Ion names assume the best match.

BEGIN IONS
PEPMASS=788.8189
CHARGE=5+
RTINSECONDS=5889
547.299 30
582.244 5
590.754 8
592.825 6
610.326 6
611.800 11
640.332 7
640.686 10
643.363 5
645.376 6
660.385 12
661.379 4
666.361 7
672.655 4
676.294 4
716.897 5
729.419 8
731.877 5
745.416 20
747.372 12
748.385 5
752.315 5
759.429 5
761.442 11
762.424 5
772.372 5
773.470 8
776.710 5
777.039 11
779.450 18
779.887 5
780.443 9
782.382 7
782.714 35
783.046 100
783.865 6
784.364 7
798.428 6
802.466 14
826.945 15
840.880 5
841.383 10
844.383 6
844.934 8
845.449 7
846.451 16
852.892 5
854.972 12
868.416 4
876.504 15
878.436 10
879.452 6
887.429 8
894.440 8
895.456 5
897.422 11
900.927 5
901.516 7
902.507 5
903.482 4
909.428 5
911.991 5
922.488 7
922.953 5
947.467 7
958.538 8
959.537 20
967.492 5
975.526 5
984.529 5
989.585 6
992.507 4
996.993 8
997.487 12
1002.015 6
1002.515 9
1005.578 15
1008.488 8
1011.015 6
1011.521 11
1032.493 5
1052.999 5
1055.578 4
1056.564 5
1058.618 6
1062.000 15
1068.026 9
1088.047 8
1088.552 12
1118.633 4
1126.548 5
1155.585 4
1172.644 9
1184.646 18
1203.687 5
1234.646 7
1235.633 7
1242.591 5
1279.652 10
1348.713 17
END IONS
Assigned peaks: y6 (610.326), y18^3+ (640.686), y12^2+ (643.363), b6 (666.361), y13^2+ (716.897), y14^2+ (745.416), y7 (747.372), b7-H2O (761.442), b7-NH3 (762.424), b7 (779.450), y15^2+ (826.945), b15^2+ (845.449), y8 (846.451), b8 (876.504), y17-NH3^2+ (903.482), y17^2+ (911.991), y9 (959.537), b17^2+ (967.492), b9 (989.585), b18-H2O^2+ (1002.015), b18-NH3^2+ (1002.515), b18^2+ (1011.015), b18^2+ isotope (1011.521), y10 (1058.618), b20^2+ (1088.047), b20^2+ isotope (1088.552), y11 (1172.644), b11 (1203.687)
Match: LQTVHSIPLTINKEDDESPGLYGFLNVIVHSATGFK
P(correct): 99%
Chemical formula: C179H279N45O55 | Theoretical neutral mass: 3939.0418 Da | Error: +4.1 ppm | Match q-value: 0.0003 | Source protein: Breakpoint cluster region protein (BCR, P11274) | Location: 889-924 | Protein's organism: Homo sapiens

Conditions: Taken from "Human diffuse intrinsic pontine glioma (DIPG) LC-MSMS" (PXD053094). The origin of the sample is Homo sapiens. The study examines how H3.3K27M oncohistones drive CREB5/ID1 expression to sustain stem-like states in diffuse intrinsic pontine glioma cells, and how CREB5 cooperates with BRG1. Flag-tag immunoprecipitation coupled with mass spectrometry was used to identify interaction partners of a Flag-tagged bait, compared with an empty-vector control. Experimental condition: material: anti-Flag immunoprecipitate from whole-cell lysate; extract: Flag affinity pull-down, SDS-PAGE gel bands. The peptides come from proteins digested with trypsin. The instrument was Q Exactive HF, and the fragmentation method was HCD.